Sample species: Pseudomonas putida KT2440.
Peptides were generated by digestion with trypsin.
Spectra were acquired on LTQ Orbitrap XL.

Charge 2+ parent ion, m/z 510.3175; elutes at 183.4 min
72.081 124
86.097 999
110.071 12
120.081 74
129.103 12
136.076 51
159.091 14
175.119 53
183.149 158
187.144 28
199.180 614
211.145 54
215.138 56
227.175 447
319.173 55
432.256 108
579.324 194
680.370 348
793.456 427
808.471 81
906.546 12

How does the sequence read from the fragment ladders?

The precursor appears at m/z 510.3175 with charge 2+; its neutral mass is 1018.620 Da.

y ladder, starting at 19.018 for water plus a proton, read from the C-terminus:
y1 175.119: +156.101 = R
y3 319.173: +144.054 = tentatively G + S, order unknown
y4 432.256: +113.083 = L/I
y5 579.324: +147.068 = F
y6 680.370: +101.046 = T
y7 793.456: +113.086 = L/I
y8 906.546: +113.090 = L/I
Remaining mass between the last y ion and MH+: 113.08 = L/I

So far the sequence reads LLLTFL[gap 144.054]R, with masses in place of the unread parts. L is written for L/I.

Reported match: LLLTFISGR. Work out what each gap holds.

The gap of 144.054 is SG, calculated 144.053.
The peptide's calculated mass is 1018.618 Da.

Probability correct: 0.99
Peak assignments:
86.097: imm. L/I
120.081: imm. F
175.119: y1
187.144: internal-LT-CO
199.180: a2
215.138: internal-LT
227.175: b2
319.173: y3
432.256: y4
579.324: y5
680.370: y6
793.456: y7
906.546: y8